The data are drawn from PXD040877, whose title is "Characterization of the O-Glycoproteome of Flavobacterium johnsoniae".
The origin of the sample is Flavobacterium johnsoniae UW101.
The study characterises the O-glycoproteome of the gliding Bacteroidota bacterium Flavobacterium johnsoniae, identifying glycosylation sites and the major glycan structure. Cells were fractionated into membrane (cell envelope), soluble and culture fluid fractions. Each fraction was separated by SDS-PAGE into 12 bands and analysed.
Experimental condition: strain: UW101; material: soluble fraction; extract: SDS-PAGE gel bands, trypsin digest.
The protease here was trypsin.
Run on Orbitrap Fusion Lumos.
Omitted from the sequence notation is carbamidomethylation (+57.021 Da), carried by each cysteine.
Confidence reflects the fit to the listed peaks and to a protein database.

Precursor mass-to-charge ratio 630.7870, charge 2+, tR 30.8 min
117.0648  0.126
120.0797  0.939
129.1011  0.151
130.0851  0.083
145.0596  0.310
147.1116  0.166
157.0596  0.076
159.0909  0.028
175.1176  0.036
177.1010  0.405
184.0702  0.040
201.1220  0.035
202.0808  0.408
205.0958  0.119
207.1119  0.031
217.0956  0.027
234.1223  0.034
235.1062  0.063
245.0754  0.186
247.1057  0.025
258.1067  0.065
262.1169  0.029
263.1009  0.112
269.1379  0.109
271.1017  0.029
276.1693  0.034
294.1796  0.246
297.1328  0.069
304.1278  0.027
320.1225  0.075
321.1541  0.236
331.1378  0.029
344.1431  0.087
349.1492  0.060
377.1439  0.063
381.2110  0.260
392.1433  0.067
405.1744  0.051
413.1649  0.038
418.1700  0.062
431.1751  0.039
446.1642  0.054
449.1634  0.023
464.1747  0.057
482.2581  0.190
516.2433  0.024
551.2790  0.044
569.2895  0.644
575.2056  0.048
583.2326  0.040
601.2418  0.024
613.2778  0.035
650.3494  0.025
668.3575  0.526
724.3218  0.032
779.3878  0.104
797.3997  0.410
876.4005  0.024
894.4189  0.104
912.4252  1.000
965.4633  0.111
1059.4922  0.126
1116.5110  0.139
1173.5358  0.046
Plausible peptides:
- SGGFDEVSTSFK - 0.99
Mods: none
Formula: C55H81N13O21
Calculated mass: 1259.5670 Da
Protein: Uncharacterized protein (Fjoh_4599, A5FB19)
Protein positions: 289-300
Taxon: Flavobacterium johnsoniae
Measured neutral mass: 1259.559 Da
Stretches of unproven order: none
Peak annotations: [(147.1116, "y1"), (294.1796, "y2"), (381.2110, "y3"), (482.2581, "y4"), (569.2895, "y5"), (668.3575, "y6"), (797.3997, "y7"), (912.4252, "y8"), (1059.4922, "y9"), (1116.5110, "y10"), (1173.5358, "y11"), (145.0596, "b2"), (202.0808, "b3"), (349.1492, "b4"), (464.1747, "b5"), (129.1011, "y1-H2O"), (130.0851, "y1-NH3"), (276.1693, "y2-H2O"), (551.2790, "y5-H2O"), (650.3494, "y6-H2O"), (779.3878, "y7-H2O"), (894.4189, "y8-H2O"), (184.0702, "b3-H2O"), (331.1378, "b4-H2O"), (446.1642, "b5-H2O"), (575.2056, "b6-H2O"), (117.0648, "a2"), (321.1541, "a4"), (177.1010, "internal GF-CO"), (205.0958, "internal GF"), (207.1119, "internal SF-CO"), (217.0956, "internal SF-H2O"), (235.1062, "internal SF"), (245.0754, "internal DE"), (262.1169, "internal GGF"), (263.1009, "internal FD"), (320.1225, "internal GFD"), (344.1431, "internal DEV"), (377.1439, "internal GGFD"), (392.1433, "internal FDE"), (431.1751, "internal DEVS"), (449.1634, "internal GFDE"), (120.0797, "imm. F")]